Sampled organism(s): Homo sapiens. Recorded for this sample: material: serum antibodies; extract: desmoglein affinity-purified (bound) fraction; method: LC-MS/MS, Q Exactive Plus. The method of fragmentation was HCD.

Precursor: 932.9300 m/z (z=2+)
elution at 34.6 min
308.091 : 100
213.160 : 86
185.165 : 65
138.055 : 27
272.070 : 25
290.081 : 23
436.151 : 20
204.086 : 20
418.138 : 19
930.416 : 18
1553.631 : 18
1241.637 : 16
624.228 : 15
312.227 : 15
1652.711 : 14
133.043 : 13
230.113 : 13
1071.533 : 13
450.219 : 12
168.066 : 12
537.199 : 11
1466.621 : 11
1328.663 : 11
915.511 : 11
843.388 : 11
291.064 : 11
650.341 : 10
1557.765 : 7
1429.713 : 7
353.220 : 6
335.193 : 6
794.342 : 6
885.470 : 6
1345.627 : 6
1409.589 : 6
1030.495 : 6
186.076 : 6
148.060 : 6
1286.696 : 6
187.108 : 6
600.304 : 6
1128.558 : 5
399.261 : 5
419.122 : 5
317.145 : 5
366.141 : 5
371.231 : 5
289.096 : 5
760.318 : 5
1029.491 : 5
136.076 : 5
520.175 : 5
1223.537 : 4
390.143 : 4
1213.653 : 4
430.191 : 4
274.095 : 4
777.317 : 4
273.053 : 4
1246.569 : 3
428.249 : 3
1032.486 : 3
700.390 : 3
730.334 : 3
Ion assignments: y1 = 148.060, y2 = 308.091, y3 = 436.151, y4 = 537.199, y5 = 624.228, y7 = 794.342, y11 = 1223.537, y13 = 1409.589, y14 = 1466.621, y15 = 1553.631, y15^2 = 777.317, y16 = 1652.711, b2 = 213.160, b3 = 312.227, b4 = 399.261, b9 = 885.470, b11 = 1071.533, b12 = 1128.558, b13 = 1241.637, b14 = 1328.663, b15 = 1429.713, b16 = 1557.765, y2-18 = 290.081, y3-18 = 418.138, y3-17 = 419.122, y4-17 = 520.175, a2 = 185.165, int. VS = 187.108, int. TQ = 230.113, int. QC(+57.02) = 289.096, int. STQ = 317.145, int. TQC(+57.02) = 390.143, int. ADKD = 430.191, Imm-C(cam) = 133.043
Likeliest peptide: LVVSGADKDGEGLSTQC(+57.02)E, probability 0.99
Modifications: carbamidomethylation on C17
Monoisotopic mass: 1863.8520 Da
Share of listed intensity explained: 69%
Backbone bonds with an ion: 13 of 17
Species: Homo sapiens
Precursor neutral mass: 1863.845 Da
Order taken from the database: L1-V2, A6-D7, K8-D9, G10-E11